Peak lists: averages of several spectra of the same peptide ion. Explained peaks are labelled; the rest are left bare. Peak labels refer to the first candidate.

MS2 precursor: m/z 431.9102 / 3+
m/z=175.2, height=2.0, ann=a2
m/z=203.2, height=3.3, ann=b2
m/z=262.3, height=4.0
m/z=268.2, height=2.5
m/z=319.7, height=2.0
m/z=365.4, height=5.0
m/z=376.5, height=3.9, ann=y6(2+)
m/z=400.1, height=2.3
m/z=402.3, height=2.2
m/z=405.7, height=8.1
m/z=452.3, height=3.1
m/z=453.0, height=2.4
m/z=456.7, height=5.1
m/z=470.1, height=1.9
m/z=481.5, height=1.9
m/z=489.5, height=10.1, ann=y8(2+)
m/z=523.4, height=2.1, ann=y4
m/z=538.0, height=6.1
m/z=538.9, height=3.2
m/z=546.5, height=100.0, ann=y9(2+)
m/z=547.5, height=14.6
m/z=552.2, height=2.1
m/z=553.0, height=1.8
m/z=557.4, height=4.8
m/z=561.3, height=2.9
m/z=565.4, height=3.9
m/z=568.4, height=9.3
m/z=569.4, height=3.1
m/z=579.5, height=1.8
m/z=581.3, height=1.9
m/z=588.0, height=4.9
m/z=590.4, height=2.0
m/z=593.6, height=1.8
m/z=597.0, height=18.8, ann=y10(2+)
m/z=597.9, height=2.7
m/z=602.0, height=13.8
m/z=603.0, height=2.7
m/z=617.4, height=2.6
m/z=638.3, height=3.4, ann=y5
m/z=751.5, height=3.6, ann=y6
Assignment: TTNLILDRYGK
ID confidence: high, 99%
Modified residues: none
Calculated monoisotopic mass: 1292.7089 Da
Bonds covered: 6 of 10
Protein match: Uncharacterized protein C4C5.01 (SPAC4C5.01, O14165)
Protein positions: 29-39
Order not fixed by the main ion series: R8-K11

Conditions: Derived from Schizosaccharomyces pombe. Ion dissociation was performed by CID. Fragment tolerance: 0.5 m/z.